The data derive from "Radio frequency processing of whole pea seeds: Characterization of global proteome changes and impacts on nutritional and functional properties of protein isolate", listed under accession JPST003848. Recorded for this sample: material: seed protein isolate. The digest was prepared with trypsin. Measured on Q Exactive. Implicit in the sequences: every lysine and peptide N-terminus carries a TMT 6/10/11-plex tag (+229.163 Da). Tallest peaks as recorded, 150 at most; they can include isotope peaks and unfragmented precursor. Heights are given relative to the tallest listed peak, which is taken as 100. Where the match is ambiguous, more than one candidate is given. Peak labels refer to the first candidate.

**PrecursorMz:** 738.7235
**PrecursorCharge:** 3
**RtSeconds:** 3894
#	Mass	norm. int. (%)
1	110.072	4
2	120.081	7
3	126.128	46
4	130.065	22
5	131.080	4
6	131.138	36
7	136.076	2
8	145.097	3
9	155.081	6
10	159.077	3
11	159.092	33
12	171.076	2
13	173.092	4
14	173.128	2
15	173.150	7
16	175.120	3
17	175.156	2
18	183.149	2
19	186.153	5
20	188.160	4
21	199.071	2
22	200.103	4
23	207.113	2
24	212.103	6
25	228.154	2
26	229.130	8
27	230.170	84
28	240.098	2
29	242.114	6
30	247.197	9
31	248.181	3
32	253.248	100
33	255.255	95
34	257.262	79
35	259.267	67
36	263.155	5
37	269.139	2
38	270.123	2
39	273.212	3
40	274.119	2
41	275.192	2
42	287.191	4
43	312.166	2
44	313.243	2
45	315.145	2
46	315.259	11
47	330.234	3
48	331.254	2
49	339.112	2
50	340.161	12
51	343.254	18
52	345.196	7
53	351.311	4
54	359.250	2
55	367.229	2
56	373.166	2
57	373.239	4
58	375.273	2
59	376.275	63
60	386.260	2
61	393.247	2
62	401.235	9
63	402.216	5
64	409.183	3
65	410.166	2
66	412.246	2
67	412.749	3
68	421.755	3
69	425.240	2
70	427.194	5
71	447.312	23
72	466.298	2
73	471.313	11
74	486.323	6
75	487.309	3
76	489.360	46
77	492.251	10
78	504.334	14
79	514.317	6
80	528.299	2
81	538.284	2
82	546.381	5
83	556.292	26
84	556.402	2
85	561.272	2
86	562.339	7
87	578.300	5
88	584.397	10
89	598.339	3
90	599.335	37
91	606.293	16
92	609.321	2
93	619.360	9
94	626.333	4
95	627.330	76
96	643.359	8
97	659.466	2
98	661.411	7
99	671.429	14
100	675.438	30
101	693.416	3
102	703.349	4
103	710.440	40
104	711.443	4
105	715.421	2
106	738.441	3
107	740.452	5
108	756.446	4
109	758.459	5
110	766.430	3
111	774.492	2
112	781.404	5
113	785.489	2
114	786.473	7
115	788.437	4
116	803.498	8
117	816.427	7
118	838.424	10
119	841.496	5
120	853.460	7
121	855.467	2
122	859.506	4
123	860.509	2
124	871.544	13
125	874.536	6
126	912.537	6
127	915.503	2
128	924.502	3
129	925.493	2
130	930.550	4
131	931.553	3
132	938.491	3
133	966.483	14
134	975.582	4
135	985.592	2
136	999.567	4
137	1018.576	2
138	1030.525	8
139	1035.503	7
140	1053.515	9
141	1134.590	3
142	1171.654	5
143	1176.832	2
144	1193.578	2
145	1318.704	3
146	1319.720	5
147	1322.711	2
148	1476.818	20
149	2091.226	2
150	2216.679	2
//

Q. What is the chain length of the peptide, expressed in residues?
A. Length: 17 residues.

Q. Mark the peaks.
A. y1 at 376.275, y2 at 489.360, y3 at 675.438, y4 at 803.498, y5 at 874.536, y6 at 975.582, b1 at 345.196, b2 at 402.216, b4 at 556.292, b5 at 627.330, b7 at 781.404, b8 at 838.424, b9 at 966.483, b10 at 1053.515, y1-17 at 359.250, y4-18 at 785.489, y4-17 at 786.473, b4-18 at 538.284, b5-18 at 609.321, b10-18 at 1035.503, a4 at 528.299, a5 at 599.335, a9 at 938.491, internal-GPG at 212.103, internal-PGGQ at 340.161, internal-PGGQS at 427.194, imm W at 159.092, whole tag at 230.170, tag reporter at 126.128, tag reporter at 131.138

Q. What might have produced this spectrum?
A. {"DGPGAPGGQSWTAQWLK": 0.90}

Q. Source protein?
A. L-ascorbate peroxidase (KIW84_052616, A0A9D4WQH1, Pisum sativum), residues 284 to 300 (other genes whose proteins hold it: 1).

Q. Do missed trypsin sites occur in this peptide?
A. Missed sites: 0.